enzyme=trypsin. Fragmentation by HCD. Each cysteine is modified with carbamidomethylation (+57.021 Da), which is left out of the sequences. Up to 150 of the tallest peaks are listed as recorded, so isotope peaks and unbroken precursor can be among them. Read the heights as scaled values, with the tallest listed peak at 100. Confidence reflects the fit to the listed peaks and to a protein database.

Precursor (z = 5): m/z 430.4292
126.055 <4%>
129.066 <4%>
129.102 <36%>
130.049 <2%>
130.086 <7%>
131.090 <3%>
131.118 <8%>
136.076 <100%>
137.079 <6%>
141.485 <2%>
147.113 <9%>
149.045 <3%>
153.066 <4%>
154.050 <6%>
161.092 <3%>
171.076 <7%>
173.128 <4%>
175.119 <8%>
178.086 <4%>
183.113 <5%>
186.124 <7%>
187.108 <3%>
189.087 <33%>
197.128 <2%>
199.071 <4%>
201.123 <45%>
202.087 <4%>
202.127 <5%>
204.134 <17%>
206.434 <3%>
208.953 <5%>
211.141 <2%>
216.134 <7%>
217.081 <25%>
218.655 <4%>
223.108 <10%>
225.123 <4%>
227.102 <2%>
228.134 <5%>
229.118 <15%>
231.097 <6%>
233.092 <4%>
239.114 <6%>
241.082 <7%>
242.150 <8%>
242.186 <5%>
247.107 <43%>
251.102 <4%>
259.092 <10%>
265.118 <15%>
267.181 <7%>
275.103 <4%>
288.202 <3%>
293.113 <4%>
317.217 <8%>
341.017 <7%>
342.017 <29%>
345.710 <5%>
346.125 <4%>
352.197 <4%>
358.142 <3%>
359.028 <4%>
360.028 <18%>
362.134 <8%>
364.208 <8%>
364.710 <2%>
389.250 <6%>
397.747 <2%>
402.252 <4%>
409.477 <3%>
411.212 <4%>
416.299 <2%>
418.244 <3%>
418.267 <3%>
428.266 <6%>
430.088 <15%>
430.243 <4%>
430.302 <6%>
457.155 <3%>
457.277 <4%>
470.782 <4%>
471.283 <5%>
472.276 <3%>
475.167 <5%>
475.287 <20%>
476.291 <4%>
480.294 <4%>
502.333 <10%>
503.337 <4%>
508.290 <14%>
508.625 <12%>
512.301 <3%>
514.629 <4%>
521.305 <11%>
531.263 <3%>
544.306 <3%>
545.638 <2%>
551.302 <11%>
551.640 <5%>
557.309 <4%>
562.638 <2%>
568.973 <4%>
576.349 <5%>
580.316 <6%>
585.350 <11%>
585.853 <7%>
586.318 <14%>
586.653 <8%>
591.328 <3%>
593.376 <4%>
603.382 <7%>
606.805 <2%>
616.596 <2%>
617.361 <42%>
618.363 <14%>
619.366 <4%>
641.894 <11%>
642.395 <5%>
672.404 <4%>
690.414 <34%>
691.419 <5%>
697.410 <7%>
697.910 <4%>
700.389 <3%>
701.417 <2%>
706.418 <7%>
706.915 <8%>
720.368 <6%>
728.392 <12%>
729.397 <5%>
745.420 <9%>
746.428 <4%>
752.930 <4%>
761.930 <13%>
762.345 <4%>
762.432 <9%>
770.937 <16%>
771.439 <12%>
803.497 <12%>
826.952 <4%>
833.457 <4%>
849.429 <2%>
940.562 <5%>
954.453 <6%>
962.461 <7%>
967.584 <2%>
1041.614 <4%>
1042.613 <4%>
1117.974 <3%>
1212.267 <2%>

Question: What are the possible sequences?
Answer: VEYSEEELKTHISKGTLGK (confidence 0.99)

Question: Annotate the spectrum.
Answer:
y1 147.113
y2 204.134
y3 317.217
y4 418.267
y5 475.287
y6 603.382
y7 690.414
y7^2+ 345.710
y8 803.497
y8^2+ 402.252
y9 940.562
y9^2+ 470.782
y10^2+ 521.305
y11^2+ 585.350
y12^2+ 641.894
y12^3+ 428.266
y13^2+ 706.418
y13^3+ 471.283
y14^2+ 770.937
y15^3+ 557.309
y16^3+ 586.318
b2 229.118
y1-H2O 129.102
y1-NH3 130.086
y2-H2O 186.124
y2-NH3 187.108
y5-H2O 457.277
y7-H2O 672.404
y10-H2O^2+ 512.301
y11-H2O^2+ 576.349
y13-H2O^2+ 697.410
y14-H2O^2+ 761.930
y15-NH3^2+ 826.952
a2 201.123
internal SE-CO 189.087
internal SE-H2O 199.071
internal SK 216.134
internal SE 217.081
internal YS-CO 223.108
internal EE-CO 231.097
internal YS-H2O 233.092
internal TH 239.114
internal EE-H2O 241.082
internal LK 242.186
internal YS 251.102
internal EE 259.092
internal EY-CO 265.118
internal EY-H2O 275.103
internal EY 293.113
internal SEE 346.125
internal THI 352.197
internal ELKT 472.276
internal SEEE 475.167
internal LKTH 480.294
immonium Y 136.076
immonium Y isotope 137.079
a2 isotope 202.127
y5 isotope 476.291
y11^2+ isotope 585.853
y16^3+ isotope 586.653
y12^2+ isotope 642.395
y7 isotope 691.419
y13-H2O^2+ isotope 697.910
y13^2+ isotope 706.915
y14-H2O^2+ isotope 762.432
y14^2+ isotope 771.439

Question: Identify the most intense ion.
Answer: m/z 136.076 is assigned as immonium Y, that is, the immonium ion of tyrosine.

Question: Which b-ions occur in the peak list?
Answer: b2.

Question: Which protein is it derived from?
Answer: X-ray repair cross-complementing protein 6 (XRCC6, P12956), residues 557 to 575.